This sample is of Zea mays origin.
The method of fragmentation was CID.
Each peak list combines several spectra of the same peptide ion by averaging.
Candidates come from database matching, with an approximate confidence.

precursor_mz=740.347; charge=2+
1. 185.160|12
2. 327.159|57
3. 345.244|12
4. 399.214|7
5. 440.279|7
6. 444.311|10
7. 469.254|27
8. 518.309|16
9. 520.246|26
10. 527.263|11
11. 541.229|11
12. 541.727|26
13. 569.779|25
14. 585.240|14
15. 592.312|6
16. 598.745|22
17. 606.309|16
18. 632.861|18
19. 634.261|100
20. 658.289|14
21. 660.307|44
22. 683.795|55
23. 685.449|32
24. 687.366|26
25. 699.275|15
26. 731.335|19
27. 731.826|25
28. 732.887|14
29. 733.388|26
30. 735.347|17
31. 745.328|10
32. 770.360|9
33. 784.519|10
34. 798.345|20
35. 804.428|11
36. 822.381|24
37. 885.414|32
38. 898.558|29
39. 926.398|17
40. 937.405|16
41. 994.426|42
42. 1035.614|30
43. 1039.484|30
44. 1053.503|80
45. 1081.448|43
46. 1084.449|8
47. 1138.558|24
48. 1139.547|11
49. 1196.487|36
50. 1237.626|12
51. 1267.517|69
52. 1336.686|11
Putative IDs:
- LVADSGDSEHFFR | firm
PTMs: none | Elemental formula: C65H94N18O22 | Calculated monoisotopic mass: 1478.6790 Da | Order not fixed by the main ion series: F11-R13
Fragment matches: 469.254: y3, 606.309: y4, 735.347: y5, 822.381: y6, 937.405: y7, 994.426: y8, 1081.448: y9, 541.229: y9^2, 1196.487: y10, 598.745: y10^2, 1267.517: y11, 634.261: y11^2, 683.795: y12^2, 399.214: b4, 658.289: b7, 745.328: b8, 185.160: a2, 731.335: prec-H2O^2, 731.826: prec-NH3^2